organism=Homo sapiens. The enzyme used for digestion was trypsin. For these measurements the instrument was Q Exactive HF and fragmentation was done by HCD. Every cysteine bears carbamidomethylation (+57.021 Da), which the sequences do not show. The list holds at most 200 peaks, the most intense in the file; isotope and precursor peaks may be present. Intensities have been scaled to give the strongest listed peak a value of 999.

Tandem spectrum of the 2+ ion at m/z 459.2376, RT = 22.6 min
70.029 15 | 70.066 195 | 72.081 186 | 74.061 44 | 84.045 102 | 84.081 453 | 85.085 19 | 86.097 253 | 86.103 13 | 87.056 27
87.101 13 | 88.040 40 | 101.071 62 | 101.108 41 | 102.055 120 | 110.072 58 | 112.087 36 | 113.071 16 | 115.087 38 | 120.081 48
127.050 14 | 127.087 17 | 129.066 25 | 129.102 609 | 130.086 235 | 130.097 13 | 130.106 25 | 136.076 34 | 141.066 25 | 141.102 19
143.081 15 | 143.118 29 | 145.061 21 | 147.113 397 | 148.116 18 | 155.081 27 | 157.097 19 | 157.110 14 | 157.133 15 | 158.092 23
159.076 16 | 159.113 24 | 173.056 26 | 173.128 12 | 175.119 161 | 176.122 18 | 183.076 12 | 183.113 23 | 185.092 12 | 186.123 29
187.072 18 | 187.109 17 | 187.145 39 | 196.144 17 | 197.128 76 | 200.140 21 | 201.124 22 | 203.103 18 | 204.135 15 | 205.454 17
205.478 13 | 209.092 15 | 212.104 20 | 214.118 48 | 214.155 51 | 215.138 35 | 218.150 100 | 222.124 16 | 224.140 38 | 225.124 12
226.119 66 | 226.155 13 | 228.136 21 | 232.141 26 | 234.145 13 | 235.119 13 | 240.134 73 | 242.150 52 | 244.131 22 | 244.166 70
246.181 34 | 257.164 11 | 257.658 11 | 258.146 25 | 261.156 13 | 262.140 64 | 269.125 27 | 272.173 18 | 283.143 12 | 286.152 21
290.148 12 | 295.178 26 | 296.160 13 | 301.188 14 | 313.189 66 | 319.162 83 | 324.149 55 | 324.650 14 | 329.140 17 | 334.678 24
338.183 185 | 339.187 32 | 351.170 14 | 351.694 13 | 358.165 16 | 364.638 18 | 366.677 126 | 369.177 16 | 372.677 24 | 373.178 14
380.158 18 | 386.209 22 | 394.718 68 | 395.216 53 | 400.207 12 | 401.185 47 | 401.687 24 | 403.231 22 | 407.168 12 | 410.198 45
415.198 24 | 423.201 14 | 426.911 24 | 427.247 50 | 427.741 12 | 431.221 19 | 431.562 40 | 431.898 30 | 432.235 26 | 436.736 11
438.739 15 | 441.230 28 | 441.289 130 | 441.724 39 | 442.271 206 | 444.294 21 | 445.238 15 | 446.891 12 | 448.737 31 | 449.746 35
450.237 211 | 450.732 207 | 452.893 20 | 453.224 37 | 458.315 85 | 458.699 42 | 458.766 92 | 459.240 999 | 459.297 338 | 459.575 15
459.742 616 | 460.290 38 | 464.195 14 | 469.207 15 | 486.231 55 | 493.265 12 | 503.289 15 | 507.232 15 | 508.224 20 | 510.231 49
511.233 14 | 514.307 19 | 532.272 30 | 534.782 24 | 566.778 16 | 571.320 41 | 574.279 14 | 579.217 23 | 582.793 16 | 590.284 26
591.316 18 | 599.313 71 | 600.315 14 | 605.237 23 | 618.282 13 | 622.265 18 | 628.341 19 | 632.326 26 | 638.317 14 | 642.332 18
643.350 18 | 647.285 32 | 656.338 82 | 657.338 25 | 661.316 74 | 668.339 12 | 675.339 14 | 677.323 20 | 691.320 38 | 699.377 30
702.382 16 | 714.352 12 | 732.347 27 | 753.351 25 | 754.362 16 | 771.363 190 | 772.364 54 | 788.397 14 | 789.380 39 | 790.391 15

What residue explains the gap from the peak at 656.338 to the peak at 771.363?
Taking the difference yields 115.025, in agreement with aspartate (D), residue mass 115.027.

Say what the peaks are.
147.113,y1
262.140,y2
319.162,y3
503.289,y5
632.326,y6
394.718,y7^2
286.152,b2
415.198,b3
486.231,b4
599.313,b5
656.338,b6
771.363,b7
129.102,y1-18
130.086,y1-17
244.131,y2-18
269.125,b2-17
469.207,b4-17
753.351,b7-18
102.055,a1
571.320,a5
628.341,a6
450.237,p-18^2
459.240,p^2
242.150,internal ALG
84.045,Imm-E-18
84.081,Imm-K-17
86.097,Imm-L/I
88.040,Imm-D
101.108,Imm-K
112.087,Imm-R-17
85.085,Imm-K-17 iso1
87.101,Imm-L/I iso1
130.106,y1-18 iso1
148.116,y1 iso1
395.216,y7^2 iso1
459.742,p^2 iso1
600.315,b5 iso1
657.338,b6 iso1
772.364,b7 iso1

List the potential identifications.
EREALGDK
Match confidence: confident, 99%

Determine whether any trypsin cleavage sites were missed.
Cleavage was missed after R2, for a total of 1.

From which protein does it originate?
Ribosome production factor 1 (RPF1, Q9H9Y2), residues 88 to 95.